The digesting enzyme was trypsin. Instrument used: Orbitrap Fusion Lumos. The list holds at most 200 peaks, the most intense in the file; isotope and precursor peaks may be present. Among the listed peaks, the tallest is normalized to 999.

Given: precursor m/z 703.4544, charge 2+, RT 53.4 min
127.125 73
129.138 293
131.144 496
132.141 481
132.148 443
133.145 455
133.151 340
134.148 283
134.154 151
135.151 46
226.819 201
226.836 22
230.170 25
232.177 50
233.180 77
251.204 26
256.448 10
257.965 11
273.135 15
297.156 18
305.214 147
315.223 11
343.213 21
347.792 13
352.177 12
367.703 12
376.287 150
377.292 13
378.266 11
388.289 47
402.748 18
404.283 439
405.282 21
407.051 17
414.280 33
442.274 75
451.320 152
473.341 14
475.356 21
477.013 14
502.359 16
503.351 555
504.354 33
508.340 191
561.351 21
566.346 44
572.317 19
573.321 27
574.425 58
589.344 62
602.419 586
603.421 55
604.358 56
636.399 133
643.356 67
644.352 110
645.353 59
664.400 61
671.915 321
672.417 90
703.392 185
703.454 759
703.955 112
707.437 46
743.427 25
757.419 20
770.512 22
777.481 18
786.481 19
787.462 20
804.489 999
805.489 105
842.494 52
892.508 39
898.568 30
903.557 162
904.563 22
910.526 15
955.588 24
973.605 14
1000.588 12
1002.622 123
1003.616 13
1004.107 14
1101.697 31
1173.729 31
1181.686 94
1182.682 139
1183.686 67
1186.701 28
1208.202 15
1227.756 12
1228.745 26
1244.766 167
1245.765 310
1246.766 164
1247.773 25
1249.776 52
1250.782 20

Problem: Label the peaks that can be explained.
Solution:
451.32 y1 +K[+304.2071]
508.34 y2 +G
636.40 y3 +Q
707.44 y4 +A
804.49 y5 +P
402.75 y5++
903.56 y6 +V
1002.62 y7 +V
404.28 b1 +[+304.2071]-V
503.35 b2 +V
602.42 b3 +V
770.51 b5 +PA
898.57 b6 +Q
955.59 b7 +G
787.46 y5-NH3
376.29 a1
475.36 a2
574.43 a3
703.45 p++
297.16 PAQ internal
305.21 intact tag
127.13 reporter ion
129.14 reporter ion
131.14 reporter ion
132.14 reporter ion
132.15 reporter ion
133.15 reporter ion
133.15 reporter ion
134.15 reporter ion
134.15 reporter ion
135.15 reporter ion
377.29 a1 isotope
504.35 b2 isotope
603.42 b3 isotope
703.96 p++ isotope
805.49 y5 isotope
904.56 y6 isotope
1003.62 y7 isotope

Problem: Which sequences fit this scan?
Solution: [+304.2071]-VVVPAQGK[+304.2071]
Match confidence: confident, 99%

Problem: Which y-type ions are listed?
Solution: y1, y2, y3, y4, y5, y6 and y7.

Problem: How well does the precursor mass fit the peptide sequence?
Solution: The calculated value is m/z 703.4548, and the resulting error is -0.5 ppm.

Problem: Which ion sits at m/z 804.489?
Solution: The annotation at m/z 804.489 is y5, which stands for the last 5 residues (PAQGK), charge 1+.